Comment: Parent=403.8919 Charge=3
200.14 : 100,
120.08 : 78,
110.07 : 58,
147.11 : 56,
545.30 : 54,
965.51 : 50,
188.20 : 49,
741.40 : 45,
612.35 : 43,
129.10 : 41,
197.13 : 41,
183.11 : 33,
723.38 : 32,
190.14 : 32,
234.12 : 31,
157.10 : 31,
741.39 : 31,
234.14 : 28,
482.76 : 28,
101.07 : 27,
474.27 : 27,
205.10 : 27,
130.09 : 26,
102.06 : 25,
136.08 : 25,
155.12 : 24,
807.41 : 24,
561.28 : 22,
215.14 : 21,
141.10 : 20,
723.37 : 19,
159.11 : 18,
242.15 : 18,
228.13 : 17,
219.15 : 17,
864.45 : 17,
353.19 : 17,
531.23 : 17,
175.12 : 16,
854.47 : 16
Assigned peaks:
200.14	a2
110.07	imm(H)
147.11	y1
965.51	y8-NH3
612.35	y5
129.10	y1-H2O
723.38	y6-H2O
741.39	y6
234.14	y2
482.76	y8-H2O²⁺
101.07	imm(Q)
130.09	y1-NH3
102.06	imm(E)
228.13	b2
353.19	y3-H2O
854.47	y7
Peptide call: NLQLELQHSK (high, 99%)
Precursor error: +2.1 ppm
Cleavages seen: 6 of 9
Protein: Acyl-coenzyme A oxidase (acox1, F1R071)
Protein positions: 500-509
Neutral mass: 1208.654 Da
Residues whose order the peaks leave open: N1-L2, L6-H8

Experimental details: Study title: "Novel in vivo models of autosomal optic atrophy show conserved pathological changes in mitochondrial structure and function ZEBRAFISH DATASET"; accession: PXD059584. The sample was prepared from Danio rerio. Conditions of this sample: material: larval heads. Digestion was done with trypsin. Measured on Q Exactive. The software merged each recognised isotope cluster into one peak at charge 1.